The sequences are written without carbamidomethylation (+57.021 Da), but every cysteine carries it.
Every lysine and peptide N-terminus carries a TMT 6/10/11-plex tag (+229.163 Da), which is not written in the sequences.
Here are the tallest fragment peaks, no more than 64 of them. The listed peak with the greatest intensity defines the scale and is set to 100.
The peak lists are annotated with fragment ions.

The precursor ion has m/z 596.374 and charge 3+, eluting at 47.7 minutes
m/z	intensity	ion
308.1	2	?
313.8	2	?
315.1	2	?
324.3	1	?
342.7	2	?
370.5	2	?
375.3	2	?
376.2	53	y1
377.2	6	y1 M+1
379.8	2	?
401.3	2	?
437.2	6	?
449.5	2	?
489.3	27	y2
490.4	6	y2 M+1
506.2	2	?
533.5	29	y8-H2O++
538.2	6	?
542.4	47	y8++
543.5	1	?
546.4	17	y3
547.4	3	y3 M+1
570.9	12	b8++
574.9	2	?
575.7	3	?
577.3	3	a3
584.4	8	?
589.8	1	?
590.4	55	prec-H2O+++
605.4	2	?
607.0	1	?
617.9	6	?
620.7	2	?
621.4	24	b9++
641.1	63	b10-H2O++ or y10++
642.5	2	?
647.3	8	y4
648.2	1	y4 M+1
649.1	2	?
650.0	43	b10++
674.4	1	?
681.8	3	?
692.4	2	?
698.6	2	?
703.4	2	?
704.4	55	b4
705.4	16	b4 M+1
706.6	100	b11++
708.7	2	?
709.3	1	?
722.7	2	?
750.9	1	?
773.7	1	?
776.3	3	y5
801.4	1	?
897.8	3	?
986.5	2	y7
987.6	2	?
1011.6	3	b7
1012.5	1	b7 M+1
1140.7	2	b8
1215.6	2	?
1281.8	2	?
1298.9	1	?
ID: YLVVPPLETGLK
Match confidence: secure
Calculated mass: 1786.1010 Da; Matched intensity: 86%; Bonds covered: 7 of 11; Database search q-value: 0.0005; Source protein: Fanconi anemia group B protein (FANCB, Q8NB91); Protein positions: 388-399; Species: Homo sapiens; Observed mass: 1786.100 Da; Residues the ladder does not order: Y1-V4, P6-L7

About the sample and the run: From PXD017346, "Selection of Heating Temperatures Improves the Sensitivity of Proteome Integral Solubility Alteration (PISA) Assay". The biological source of the sample is Homo sapiens. Conditions of this sample: material: cell line lysate. The protein sample was treated with trypsin for digestion. Instrument and fragmentation method: Orbitrap Fusion, CID. Low-resolution MS/MS; allow 0.5 m/z on fragment masses.